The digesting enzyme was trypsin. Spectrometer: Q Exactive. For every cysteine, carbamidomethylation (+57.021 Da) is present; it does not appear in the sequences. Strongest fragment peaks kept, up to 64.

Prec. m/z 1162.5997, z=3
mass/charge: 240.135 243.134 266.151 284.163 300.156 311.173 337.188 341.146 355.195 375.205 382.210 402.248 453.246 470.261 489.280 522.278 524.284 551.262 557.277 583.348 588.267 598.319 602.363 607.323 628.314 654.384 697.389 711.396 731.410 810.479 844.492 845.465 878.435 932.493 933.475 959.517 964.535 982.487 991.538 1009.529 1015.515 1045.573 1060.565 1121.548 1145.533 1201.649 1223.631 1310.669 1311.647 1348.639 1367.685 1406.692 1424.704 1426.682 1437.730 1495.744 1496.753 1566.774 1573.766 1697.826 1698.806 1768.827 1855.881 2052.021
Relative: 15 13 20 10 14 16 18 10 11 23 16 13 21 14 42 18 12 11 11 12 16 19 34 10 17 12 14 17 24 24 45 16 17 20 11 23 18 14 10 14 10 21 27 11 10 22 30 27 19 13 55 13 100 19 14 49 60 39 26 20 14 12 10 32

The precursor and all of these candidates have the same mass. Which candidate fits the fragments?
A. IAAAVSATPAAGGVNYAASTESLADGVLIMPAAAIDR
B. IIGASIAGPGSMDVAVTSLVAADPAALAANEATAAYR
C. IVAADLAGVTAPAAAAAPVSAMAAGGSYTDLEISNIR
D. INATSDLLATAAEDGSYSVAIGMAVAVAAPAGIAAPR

Candidate C: IVAADLAGVTAPAAAAAPVSAMAAGGSYTDLEISNIR.

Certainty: near certain
Interpreted peaks: int. APA = 240.135; int. LE = 243.134; int. PVS-H2O = 266.151; int. PVS = 284.163; int. ADL = 300.156; int. APAA = 311.173; int. PAAAA = 382.210; y3 = 402.248; int. PAAAAA = 453.246; b5 = 470.261; y4 = 489.280; y9-NH3(2+) = 522.278; int. PVSAMA = 557.277; b6 = 583.348; y5 = 602.363; b7 = 654.384; b8 = 711.396; y6 = 731.410; b9 = 810.479; y7 = 844.492; y8 = 959.517; y9 = 1060.565; y10 = 1223.631; y11 = 1310.669; y12 = 1367.685; y13-H2O = 1406.692; y13 = 1424.704; y14 = 1495.744; y14 13C = 1496.753; y15 = 1566.774; y16 = 1697.826; y18 = 1855.881; y20 = 2052.021